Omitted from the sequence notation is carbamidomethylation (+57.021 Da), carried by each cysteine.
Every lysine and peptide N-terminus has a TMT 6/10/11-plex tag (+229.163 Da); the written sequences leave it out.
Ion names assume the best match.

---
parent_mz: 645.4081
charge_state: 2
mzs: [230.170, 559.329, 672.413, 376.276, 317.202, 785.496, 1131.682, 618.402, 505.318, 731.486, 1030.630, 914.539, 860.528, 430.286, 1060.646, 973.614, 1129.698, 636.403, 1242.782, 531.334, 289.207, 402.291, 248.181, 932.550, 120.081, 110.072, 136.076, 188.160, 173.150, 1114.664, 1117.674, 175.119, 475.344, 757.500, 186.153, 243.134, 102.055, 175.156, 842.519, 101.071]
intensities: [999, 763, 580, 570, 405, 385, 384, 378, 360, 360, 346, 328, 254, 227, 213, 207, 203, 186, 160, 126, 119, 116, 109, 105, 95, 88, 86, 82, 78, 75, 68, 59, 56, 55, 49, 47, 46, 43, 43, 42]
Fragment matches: tag ion 230.170; b3 559.329; b4 672.413; y1 376.276; b1 317.202; b5 785.496; y3 618.402; y2 505.318; y4 731.486; b6 914.539; y5 860.528; b2 430.286; y6 973.614; precursor-18(2+) 636.403; a3 531.334; a1 289.207; a2 402.291; a5 757.500; LE internal 243.134; immonium E 102.055; y5-18 842.519
Top candidate: SLELLEK (prob. 99%)
Modifications: only the fixed ones
Calculated monoisotopic mass: 1288.8008 Da
Error: +0.7 ppm
Share of listed intensity explained: 74%
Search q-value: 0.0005
Neutral mass: 1288.802 Da
Order not shown by the fragments: none

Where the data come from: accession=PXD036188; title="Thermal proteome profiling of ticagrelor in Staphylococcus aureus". The analysed material came from Staphylococcus aureus. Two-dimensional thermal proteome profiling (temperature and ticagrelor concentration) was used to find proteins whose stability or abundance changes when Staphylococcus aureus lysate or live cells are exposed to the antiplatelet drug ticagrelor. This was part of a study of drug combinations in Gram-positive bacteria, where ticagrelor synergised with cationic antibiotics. Experimental condition: tmt mix: ticagrelor doses and temperatures (2D thermal proteome profiling). Protein digestion was performed with trypsin. Acquired on Q Exactive.